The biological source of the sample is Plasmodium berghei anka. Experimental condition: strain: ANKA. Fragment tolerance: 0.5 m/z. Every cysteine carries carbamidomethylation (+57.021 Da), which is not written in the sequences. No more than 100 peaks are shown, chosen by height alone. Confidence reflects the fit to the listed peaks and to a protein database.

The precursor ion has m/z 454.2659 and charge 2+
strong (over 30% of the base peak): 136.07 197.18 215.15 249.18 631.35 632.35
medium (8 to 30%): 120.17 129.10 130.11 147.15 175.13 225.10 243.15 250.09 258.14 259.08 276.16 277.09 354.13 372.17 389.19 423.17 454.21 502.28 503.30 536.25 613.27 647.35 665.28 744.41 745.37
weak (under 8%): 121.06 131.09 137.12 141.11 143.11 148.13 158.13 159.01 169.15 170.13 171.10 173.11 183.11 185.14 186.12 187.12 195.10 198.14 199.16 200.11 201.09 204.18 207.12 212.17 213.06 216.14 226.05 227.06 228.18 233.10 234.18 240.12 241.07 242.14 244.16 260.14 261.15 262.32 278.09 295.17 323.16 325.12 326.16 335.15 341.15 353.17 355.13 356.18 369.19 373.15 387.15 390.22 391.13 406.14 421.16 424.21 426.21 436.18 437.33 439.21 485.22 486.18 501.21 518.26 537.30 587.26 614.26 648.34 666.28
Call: YLLKQ(+0.98)GGK - 98%
Modified residues: deamidation on Q5
Precursor neutral mass: 906.517 Da
Stretches of unproven order: L3-Q5
Peaks accounted for:
129.10 y1-H2O
147.15 y1
204.18 y2
243.15 y3-H2O
249.18 a2
261.15 y3
277.09 b2
372.17 b3-H2O
631.35 y6
632.35 y6 iso1
647.35 b5
648.34 b5 iso1
744.41 y7
745.37 y7 iso1